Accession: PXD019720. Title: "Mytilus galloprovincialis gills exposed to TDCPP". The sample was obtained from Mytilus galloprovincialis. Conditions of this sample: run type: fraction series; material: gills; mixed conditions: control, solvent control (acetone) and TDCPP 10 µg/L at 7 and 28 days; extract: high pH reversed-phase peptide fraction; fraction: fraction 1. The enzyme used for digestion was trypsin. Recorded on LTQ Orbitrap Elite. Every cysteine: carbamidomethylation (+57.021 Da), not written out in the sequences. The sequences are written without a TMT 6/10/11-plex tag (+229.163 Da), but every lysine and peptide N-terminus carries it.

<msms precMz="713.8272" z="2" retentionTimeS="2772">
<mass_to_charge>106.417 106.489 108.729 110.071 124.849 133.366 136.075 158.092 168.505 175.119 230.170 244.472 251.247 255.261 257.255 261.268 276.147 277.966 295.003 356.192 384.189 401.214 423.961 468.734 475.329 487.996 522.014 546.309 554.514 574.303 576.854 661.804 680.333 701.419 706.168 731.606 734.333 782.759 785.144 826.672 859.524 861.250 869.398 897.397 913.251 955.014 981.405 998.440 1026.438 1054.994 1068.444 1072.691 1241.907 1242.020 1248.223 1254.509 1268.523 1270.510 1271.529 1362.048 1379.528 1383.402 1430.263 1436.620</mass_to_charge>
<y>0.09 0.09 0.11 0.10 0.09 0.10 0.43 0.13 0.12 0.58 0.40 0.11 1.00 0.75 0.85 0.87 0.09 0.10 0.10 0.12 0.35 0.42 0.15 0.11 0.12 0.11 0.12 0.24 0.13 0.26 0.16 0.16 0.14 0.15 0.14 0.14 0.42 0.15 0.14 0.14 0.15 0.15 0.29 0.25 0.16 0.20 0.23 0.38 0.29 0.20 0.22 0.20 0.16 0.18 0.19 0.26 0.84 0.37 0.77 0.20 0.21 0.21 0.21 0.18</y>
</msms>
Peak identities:
136.075: immonium Y
158.092: y1-17
175.119: y1
230.170: intact tag
384.189: y3-17
401.214: y3
546.309: a3
574.303: b3
734.333: b4
869.398: a5
897.397: b5
981.405: y7
998.440: a6
1026.438: b6
1068.444: y8
Leading candidate: ESQCYEPER
Probability: 99%
Modified residues: only the fixed ones
Calculated monoisotopic mass: 1425.6397 Da
Error: +0.1 ppm
Cleavages seen: 7 of 8
From protein: Clathrin heavy chain (MGAL_10B026917, A0A8B6GYC9)
Organism: Mytilus galloprovincialis
Order not shown by the fragments: P7-E8